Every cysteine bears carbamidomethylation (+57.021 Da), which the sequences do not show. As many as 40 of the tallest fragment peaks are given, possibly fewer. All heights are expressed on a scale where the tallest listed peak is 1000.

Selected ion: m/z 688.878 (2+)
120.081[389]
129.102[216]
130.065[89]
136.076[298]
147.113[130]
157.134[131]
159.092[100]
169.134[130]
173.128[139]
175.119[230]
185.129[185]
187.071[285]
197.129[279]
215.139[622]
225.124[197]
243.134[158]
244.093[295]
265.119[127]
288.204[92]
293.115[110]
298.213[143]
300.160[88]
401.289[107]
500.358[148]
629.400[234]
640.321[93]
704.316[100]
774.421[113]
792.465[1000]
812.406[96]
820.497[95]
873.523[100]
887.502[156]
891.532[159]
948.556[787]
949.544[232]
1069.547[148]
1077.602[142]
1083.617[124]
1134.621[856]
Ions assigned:
ion	m/z
y1 +R	175.119
y2 +L	288.204
y3 +I	401.289
y4 +V	500.358
y5 +E	629.400
y6 +Y	792.465
y7 +V	891.532
y8 +G	948.556
y9 +E	1077.602
y10 +G	1134.621
b2 +EL	243.134
b3 +G	300.160
y7-H2O	873.523
b2-H2O	225.124
a2	215.139
internal GE	187.071
internal GEG	244.093
internal YE-CO	265.119
internal YE	293.115
Imm-Y	136.076
Candidates, best first:
1. ELGEGVYEVILR (confidence 99%)
Modifications: none; Monoisotopic mass: 1375.7347 Da; Matched intensity: 66%; Bonds covered: 10 of 11; Order not fixed by the main ion series: E1-L2

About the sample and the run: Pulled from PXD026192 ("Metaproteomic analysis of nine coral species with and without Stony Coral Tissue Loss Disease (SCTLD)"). Recorded for this sample: organism: Diploria labyrinthiformis; material: coral nubbin (tissue with skeleton). For digestion, trypsin was used. Acquired on Orbitrap Fusion Lumos.